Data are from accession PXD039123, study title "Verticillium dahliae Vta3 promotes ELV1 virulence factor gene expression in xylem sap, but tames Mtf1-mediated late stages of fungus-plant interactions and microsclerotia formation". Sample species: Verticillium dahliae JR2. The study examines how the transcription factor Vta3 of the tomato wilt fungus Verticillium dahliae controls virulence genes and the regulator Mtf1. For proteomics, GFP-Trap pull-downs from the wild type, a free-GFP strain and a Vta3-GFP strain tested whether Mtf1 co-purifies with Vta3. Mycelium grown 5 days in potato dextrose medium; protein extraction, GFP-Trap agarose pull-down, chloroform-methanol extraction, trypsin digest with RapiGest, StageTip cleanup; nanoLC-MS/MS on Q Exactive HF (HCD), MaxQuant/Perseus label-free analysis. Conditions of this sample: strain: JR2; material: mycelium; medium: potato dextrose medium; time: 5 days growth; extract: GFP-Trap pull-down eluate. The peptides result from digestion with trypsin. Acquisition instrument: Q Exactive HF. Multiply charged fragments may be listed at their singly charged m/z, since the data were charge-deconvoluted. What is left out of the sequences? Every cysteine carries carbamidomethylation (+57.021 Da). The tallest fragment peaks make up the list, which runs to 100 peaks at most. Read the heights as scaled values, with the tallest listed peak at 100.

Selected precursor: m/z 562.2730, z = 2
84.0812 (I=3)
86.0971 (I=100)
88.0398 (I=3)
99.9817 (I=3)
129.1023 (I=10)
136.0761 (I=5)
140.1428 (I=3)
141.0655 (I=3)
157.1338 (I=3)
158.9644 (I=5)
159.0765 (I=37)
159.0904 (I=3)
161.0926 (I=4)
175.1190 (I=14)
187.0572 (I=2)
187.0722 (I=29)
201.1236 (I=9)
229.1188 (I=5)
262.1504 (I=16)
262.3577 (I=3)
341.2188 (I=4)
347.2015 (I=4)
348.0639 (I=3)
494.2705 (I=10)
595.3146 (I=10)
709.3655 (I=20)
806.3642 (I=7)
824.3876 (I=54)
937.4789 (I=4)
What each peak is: 86.0971 [immonium L/I] | 824.3876 [y7] | 159.0765 [a2] | 187.0722 [b2] | 709.3655 [y6] | 175.1190 [y1] | 494.2705 [y4] | 595.3146 [y5] | 201.1236 [int. ID-CO] | 806.3642 [y7-H2O] | 229.1188 [int. ID] | 347.2015 [y3] | 937.4789 [y8] | 88.0398 [a1]
Proposed peptide: DAIDNTFATR (firm, 99%)
Mods: none; Precursor error: +0.8 ppm; Intensity explained: 81%; Backbone bonds with an ion: 7 of 9; Observed mass: 1122.531 Da